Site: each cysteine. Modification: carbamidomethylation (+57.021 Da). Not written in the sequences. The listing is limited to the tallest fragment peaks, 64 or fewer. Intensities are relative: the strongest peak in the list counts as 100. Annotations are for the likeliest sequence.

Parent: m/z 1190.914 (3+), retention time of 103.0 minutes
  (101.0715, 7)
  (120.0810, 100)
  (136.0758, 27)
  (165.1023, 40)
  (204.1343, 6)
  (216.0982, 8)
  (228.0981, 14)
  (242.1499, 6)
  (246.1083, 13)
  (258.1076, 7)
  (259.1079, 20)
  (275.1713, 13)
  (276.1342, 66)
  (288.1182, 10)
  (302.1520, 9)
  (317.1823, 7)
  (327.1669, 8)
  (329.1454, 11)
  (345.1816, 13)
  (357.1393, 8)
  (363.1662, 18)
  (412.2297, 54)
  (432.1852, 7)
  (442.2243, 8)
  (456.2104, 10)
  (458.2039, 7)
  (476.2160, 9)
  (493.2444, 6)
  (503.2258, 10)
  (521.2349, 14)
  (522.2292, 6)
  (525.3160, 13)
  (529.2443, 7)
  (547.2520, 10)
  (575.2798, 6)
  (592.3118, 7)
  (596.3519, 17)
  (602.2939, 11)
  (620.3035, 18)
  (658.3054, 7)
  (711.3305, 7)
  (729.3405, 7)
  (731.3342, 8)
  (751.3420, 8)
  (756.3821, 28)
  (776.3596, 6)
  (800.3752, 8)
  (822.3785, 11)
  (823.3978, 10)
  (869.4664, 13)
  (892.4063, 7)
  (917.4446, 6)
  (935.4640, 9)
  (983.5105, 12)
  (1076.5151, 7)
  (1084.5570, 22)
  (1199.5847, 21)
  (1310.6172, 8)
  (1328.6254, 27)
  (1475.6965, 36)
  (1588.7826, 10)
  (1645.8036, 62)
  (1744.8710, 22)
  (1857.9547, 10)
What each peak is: -
First choice: no reliable match

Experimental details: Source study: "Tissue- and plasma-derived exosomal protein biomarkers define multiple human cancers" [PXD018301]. Species in the dataset: Homo sapiens and Mus musculus. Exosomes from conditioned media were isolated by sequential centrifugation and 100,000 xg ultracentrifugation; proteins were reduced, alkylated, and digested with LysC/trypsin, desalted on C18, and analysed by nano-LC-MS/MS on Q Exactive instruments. Experimental condition: strain: 4T1 (breast cancer cell line); material: exosomes from cell culture supernatant; extract: sequential ultracentrifugation, tryptic digest. Proteins were digested with trypsin. Fragmented using HCD.